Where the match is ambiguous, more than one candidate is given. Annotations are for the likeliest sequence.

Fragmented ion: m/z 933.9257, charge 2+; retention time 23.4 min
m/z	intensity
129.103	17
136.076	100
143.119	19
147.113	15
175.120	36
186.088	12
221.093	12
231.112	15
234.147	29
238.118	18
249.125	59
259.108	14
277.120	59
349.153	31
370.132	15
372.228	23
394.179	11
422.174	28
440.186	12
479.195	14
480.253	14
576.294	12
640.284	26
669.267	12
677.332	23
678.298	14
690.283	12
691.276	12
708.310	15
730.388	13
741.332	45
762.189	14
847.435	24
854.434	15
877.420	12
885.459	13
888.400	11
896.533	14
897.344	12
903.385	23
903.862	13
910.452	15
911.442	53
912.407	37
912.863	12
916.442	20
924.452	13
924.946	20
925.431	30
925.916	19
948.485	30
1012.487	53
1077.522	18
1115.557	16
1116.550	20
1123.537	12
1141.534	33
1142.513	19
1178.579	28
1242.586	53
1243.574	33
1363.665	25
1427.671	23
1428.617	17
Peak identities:
y1 +K 147.11
y2 +S 234.15
y4 +M(ox)V 480.25
y5 +C(cam) 640.28
y6 +T 741.33
y8 +GL 911.44
y9 +T 1012.49
y10 +E 1141.53
y11 +T 1242.59
y13 +GQ 1427.67
b2 +EF 277.12
b3 +Y 440.19
y1-H2O 129.10
y6-CH4SO 677.33
y9-CH4SO 948.49
y11-CH4SO 1178.58
y13-CH4SO 1363.67
b2-H2O 259.11
b3-H2O 422.17
b4-H2O 479.20
b6-H2O 708.31
a2 249.13
int. GQ 186.09
int. YG 221.09
int. YGQ 349.15
immonium Y 136.08
Proposed sequence: EFYGQTETGLTC(cam)M(ox)VSK
Match probability: 0.99
Other contenders: -
Molecular formula: C79H123N19O29S2
Theoretical neutral mass: 1865.8176 Da
Precursor error: +10.3 ppm
Explained intensity: 55%
Cleavages seen: 11 of 15
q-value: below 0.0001
From protein: Acyl-coenzyme A synthetase ACSM2B, mitochondrial (ACSM2B, Q68CK6)
Species: Homo sapiens
Order not shown by the fragments: E1-F2, G4-Q5, G9-L10, M13-V14

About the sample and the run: The biological material was derived from Homo sapiens. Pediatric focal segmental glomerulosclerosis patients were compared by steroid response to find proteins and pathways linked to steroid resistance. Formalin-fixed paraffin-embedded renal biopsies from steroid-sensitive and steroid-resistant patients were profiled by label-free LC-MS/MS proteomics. Sample details: material: kidney biopsy, formalin-fixed paraffin-embedded; clinical group: focal segmental glomerulosclerosis (children). Enzyme: trypsin. Mass spectrometer: Q Exactive HF. Fragmentation method: HCD.